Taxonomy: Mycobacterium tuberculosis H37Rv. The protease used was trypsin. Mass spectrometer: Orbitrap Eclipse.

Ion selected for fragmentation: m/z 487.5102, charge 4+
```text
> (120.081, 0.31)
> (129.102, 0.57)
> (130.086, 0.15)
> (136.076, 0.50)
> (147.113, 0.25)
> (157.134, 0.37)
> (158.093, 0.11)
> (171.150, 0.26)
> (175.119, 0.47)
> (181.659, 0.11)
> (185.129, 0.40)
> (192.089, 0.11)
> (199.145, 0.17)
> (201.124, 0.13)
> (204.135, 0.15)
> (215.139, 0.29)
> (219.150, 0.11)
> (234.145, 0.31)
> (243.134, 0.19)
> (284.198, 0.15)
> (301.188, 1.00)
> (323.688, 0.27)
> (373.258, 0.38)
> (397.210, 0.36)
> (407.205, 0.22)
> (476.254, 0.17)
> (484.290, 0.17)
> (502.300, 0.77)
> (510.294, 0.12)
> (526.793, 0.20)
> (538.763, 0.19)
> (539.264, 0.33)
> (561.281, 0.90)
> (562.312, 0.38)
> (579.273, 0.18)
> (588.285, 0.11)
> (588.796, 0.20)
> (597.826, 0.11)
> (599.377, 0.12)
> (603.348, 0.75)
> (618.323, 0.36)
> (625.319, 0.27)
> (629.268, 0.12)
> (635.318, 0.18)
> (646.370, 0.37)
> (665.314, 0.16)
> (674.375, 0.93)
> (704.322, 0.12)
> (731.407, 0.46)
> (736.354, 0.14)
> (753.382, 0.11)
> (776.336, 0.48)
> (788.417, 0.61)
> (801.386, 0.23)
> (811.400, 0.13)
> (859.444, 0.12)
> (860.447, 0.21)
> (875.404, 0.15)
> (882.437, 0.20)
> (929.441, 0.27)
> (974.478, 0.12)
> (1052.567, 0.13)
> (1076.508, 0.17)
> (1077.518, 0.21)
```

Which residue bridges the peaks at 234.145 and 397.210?
The difference is 163.065, which corresponds to tyrosine (Y), residue mass 163.063.

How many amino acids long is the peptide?
The peptide has 17 residues.

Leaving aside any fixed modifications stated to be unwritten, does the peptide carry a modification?
No, there is none to report.

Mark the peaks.
| m/z | ion |
|---|---|
| 129.102 | y1-18 |
| 130.086 | y1-17 |
| 136.076 | Imm-Y |
| 147.113 | y1 |
| 234.145 | y2 |
| 397.210 | y3 |
| 510.294 | y4 |
| 526.793 | b9^2+ |
| 539.264 | y10-18^2+ |
| 562.312 | b10^2+ |
| 597.826 | b11^2+ |
| 625.319 | y5 |
| 736.354 | y6-17 |
| 753.382 | y6 |
| 1052.567 | b9 |
| 1077.518 | y10-18 |

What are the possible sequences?
IKIERPDAEAAQDIYSK
Posterior probability: 99%
Another precursor seems to contribute: LAVVFGAGGDRDPGK (3+, m/z 486.93): b2 185.129, y2 204.135, b3 284.198, y3 301.188, y8 801.386, y10 929.441, y11 1076.508